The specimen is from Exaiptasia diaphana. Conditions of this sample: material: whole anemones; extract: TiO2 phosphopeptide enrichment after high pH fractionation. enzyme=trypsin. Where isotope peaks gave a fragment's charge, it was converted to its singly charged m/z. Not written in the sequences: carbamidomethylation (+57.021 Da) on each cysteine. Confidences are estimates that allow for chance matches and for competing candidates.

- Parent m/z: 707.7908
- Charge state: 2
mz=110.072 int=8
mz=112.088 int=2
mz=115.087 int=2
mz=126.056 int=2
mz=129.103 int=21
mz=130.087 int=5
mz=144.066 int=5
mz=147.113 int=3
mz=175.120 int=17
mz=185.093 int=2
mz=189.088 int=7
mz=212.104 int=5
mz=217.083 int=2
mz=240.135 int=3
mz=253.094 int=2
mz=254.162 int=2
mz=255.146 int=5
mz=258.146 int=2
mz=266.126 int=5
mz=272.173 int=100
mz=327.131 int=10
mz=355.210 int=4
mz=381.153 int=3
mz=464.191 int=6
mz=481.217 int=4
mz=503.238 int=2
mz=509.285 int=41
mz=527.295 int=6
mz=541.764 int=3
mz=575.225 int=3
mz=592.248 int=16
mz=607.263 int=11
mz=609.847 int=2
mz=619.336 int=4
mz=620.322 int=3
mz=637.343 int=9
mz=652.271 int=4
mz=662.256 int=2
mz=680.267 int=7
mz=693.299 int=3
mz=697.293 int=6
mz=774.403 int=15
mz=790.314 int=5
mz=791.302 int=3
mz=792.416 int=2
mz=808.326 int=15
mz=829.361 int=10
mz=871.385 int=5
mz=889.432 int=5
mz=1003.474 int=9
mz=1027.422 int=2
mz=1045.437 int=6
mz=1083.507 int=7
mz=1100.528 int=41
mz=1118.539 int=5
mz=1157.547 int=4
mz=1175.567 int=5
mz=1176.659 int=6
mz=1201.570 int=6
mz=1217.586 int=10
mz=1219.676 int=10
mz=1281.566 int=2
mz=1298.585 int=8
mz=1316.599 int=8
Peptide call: DTPNDHQPGT(+79.97)PR (0.99)
Mods: phosphorylation on T10 | Formula: C54H84N19O24P | Calculated monoisotopic mass: 1413.5674 Da | Precursor mass error: -0.3 ppm | Share of listed intensity explained: 69% | Bonds covered: 5 of 11 | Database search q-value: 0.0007
Labelled peaks:
110.072  immonium H
112.088  immonium R-NH3
175.120  y1
189.088  a2
212.104  int PN
217.083  b2
253.094  int DH
254.162  y2-H2O
255.146  y2-NH3
266.126  int HQ
272.173  y2
327.131  int PND
355.210  y3-H3PO4
381.153  int DHQ
464.191  int PNDH
509.285  y5-H3PO4
592.248  int PNDHQ
607.263  y5
637.343  y6-H3PO4
652.271  a6
662.256  b6-H2O
680.267  b6
774.403  y7-H3PO4
790.314  b7-H2O
791.302  b7-NH3
808.326  b7
889.432  y8-H3PO4
1003.474  y9-H3PO4
1045.437  b10-H3PO4
1100.528  y10-H3PO4
1201.570  y11-H3PO4